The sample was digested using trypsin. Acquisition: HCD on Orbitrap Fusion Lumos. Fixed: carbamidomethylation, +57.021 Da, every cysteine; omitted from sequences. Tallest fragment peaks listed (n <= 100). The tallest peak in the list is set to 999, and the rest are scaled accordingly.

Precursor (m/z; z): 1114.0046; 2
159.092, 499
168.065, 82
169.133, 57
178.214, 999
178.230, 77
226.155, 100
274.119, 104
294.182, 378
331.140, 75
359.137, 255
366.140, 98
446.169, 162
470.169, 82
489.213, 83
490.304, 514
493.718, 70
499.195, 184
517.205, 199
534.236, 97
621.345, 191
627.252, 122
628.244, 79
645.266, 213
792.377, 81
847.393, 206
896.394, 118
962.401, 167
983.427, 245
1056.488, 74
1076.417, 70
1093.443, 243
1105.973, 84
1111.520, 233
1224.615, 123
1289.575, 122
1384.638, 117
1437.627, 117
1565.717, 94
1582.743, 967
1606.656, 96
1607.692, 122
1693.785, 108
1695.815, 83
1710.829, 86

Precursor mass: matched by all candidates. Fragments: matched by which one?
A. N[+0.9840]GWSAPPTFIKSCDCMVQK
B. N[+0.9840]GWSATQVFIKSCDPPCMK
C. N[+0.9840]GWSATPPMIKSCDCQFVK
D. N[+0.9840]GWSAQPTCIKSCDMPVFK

Option D, N[+0.9840]GWSAQPTCIKSCDMPVFK. Looking at matched b and y ions, we get 5 for A, 5 for B, 5 for C and 16 for D.

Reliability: near certain, 99%
Marked peaks: 1582.743 = y13 | 490.304 = y4 | 159.092 = immonium W | 294.182 = y2 | 359.137 = b3 | 983.427 = y8 | 1111.520 = y9 | 645.266 = b6 | 847.393 = y14-NH3++ | 517.205 = b5 | 621.345 = y5 | 499.195 = b5-H2O | 446.169 = b4 | 1224.615 = y10 | 627.252 = b6-H2O | 896.394 = y7 | 1384.638 = y11 | 1693.785 = y14-NH3 | 274.119 = internal-WS | 1606.656 = b14 | 1565.717 = y13-NH3 | 1710.829 = y14 | 489.213 = a5 | 628.244 = b6-NH3 | 331.140 = a3 | 1056.488 = y18++